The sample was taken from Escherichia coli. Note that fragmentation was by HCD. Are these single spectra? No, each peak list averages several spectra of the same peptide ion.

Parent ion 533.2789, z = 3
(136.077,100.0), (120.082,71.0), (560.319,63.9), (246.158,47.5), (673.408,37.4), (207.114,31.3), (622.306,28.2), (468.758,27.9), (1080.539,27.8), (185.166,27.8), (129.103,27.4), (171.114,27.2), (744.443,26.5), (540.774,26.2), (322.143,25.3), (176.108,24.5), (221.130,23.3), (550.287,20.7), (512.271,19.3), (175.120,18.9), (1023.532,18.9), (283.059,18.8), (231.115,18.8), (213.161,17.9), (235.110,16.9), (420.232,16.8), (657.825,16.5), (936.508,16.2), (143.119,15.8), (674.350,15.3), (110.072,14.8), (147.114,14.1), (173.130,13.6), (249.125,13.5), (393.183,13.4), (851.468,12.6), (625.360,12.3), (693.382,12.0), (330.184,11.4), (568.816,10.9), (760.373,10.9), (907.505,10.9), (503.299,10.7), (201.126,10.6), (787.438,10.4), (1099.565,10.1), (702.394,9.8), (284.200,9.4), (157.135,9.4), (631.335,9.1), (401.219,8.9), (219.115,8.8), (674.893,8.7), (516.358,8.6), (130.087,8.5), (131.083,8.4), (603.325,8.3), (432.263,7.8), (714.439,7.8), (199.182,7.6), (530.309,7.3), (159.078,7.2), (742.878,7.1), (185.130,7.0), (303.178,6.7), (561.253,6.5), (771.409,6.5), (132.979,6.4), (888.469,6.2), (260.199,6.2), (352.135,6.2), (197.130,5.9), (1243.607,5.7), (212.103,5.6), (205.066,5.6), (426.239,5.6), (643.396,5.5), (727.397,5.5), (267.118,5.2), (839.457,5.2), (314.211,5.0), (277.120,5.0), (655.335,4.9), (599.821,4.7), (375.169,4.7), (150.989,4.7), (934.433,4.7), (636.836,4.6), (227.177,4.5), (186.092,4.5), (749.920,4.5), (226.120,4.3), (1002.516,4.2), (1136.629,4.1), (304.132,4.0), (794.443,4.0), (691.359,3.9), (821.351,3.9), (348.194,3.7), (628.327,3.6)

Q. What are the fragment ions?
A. 147.114: y1, 260.199: y2, 516.358: y4, 794.443: y6, 851.468: y7, 426.239: y7 2+, 1080.539: y10, 540.774: y10 2+, 1243.607: y11, 622.306: y11 2+, 657.825: y12 2+, 742.878: y14 2+, 171.114: b2, 284.200: b3, 129.103: y1-H2O, 130.087: y1-NH3, 143.119: a2, 348.194: LAY internal, 136.077: Y immonium

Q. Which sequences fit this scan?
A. LGLAYGGDGYDKQLK
P(correct): 99%

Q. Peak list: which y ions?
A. y1, y2, y4, y6, y7, y10, y11, y12 and y14.